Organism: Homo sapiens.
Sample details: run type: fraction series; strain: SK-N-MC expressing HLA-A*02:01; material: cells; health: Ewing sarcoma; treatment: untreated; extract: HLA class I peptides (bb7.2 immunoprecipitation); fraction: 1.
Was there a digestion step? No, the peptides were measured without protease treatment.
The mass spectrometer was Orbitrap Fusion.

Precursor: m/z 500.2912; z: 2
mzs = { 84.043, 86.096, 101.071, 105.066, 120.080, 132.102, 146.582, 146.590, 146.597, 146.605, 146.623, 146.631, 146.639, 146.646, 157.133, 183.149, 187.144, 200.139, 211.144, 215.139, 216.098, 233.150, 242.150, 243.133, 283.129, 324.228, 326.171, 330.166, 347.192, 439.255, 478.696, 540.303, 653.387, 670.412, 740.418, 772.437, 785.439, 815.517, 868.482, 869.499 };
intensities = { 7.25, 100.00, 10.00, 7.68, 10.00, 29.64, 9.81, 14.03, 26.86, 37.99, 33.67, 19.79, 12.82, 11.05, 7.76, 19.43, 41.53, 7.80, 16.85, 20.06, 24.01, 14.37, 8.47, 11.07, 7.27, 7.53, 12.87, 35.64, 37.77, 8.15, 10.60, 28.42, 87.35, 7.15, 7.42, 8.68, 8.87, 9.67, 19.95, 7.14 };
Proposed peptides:
  TLDPLISQL [almost certain]
Monoisotopic mass: 998.5648 Da; Precursor mass error: +3.0 ppm; Intensity explained: 68%; Bond coverage: 6 of 8; Protein match: FIGNL1-interacting regulator of recombination and mitosis (FIRRM, Q9NSG2); Taxon: Homo sapiens; Precursor neutral mass: 998.568 Da; Residues whose order the peaks leave open: T1-L2, P4-L5
Marked peaks: 84.043 -> immonium Q-NH3 | 86.096 -> immonium L/I | 101.071 -> immonium Q | 132.102 -> y1 | 183.149 -> internal PL-CO | 187.144 -> a2 | 211.144 -> internal PL | 215.139 -> b2 | 216.098 -> internal SQ | 242.150 -> y2-H2O | 243.133 -> y2-NH3 | 324.228 -> internal PLI | 326.171 -> internal LDP | 330.166 -> b3 | 347.192 -> y3 | 439.255 -> internal LDPL | 540.303 -> b5 | 653.387 -> b6 | 670.412 -> y6 | 740.418 -> b7 | 785.439 -> y7 | 868.482 -> b8